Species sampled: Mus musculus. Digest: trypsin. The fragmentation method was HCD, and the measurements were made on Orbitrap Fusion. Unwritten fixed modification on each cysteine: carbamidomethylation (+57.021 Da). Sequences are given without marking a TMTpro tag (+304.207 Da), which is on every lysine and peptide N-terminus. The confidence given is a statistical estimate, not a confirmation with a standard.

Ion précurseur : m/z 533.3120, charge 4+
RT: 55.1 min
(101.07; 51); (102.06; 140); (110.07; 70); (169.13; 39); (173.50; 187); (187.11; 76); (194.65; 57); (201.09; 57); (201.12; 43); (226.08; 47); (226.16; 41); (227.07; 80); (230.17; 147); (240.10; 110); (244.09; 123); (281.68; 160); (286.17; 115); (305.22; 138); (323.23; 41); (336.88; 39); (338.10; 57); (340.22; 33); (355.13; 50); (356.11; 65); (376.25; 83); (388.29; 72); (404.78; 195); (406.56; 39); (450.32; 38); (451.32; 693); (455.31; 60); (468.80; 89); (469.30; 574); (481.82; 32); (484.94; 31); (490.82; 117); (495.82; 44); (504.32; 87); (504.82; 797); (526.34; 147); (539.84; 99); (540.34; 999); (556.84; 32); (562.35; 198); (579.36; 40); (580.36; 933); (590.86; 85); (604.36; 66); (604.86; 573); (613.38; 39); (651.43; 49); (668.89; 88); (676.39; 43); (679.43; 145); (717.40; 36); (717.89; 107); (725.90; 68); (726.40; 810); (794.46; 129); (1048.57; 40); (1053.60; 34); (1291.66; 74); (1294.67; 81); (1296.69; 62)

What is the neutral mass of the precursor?
The expression (m/z − 1.00728) × 4 evaluates to 2129.219 Da.

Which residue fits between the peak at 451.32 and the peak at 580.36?
The gap comes to 129.04. The residue that fits is glutamate (E), residue mass 129.04.

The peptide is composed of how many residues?
Its length is 11 residues.

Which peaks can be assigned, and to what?
451.32 y1 +K; 226.16 y1(2+); 580.36 y2 +E; 679.43 y3 +V; 340.22 y3(2+); 794.46 y4 +D; 376.25 b1 +A; 404.78 b2(2+) +K; 469.30 b3(2+) +E; 504.82 b4(2+) +A; 540.34 b5(2+) +A; 604.86 b6(2+) +E; 668.89 b7(2+) +Q; 726.40 b8(2+) +D; 562.35 y2-18; 281.68 y2-18(2+); 495.82 b4-18(2+); 717.40 b8-18(2+); 717.89 b8-17(2+); 201.09 int EA; 244.09 int QD; 101.07 imm Q; 102.06 imm E; 305.22 whole tag

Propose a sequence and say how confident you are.
AKEAAEQDVEK
Estimated probability: 0.99
Alternatives: nothing close

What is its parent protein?
Large ribosomal subunit protein eL13 (Rpl13, P47963), residues 199 to 209.

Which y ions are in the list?
y1, y2, y3 and y4.